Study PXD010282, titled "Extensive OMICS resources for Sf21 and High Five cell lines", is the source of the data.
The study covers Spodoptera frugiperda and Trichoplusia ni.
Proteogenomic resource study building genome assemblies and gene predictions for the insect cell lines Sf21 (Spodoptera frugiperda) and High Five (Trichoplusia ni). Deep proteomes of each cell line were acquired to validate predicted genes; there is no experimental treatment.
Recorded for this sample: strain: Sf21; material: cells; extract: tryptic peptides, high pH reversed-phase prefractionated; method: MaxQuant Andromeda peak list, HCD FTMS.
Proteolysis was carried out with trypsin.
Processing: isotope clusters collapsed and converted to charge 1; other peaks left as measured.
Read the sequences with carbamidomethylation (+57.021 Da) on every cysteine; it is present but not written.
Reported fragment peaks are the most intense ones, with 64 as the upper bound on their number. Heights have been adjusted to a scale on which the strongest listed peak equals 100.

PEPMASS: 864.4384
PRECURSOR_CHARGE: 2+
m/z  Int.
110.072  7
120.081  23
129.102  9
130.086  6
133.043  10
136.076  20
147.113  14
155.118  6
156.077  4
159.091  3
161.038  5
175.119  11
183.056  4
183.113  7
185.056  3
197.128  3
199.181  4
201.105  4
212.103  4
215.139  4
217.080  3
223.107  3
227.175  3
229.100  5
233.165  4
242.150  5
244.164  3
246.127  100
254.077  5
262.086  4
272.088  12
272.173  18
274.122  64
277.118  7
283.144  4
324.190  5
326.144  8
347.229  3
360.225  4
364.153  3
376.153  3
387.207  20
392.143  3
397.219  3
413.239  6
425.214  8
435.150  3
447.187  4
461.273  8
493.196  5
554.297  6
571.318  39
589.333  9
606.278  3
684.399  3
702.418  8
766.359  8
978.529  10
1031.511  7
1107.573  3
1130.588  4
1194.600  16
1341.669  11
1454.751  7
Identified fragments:
- 147.11: y1
- 347.23: y3
- 461.27: y4
- 589.33: y5
- 702.42: y6
- 978.53: y8
- 1107.57: y9
- 554.30: y9++
- 1194.60: y10
- 1341.67: y11
- 1454.75: y12
- 274.12: b2
- 387.21: b3
- 129.10: y1-H2O
- 130.09: y1-NH3
- 571.32: y5-H2O
- 684.40: y6-H2O
- 133.04: a1
- 246.13: a2
- 199.18: int. IL-CO
- 217.08: int. SE
- 227.18: int. IL
- 242.15: int. IQ
- 277.12: int. EF
- 364.15: int. FSE
- 493.20: int. SEFE
- 120.08: imm F
Hits:
* CILFSEFEIQNSIK [99%]
PTMs: only the fixed ones; Calculated monoisotopic mass: 1726.8600 Da; Precursor error: +1.3 ppm; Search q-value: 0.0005; Stretches of unproven order: C1-I2, F7-E8, S12-I13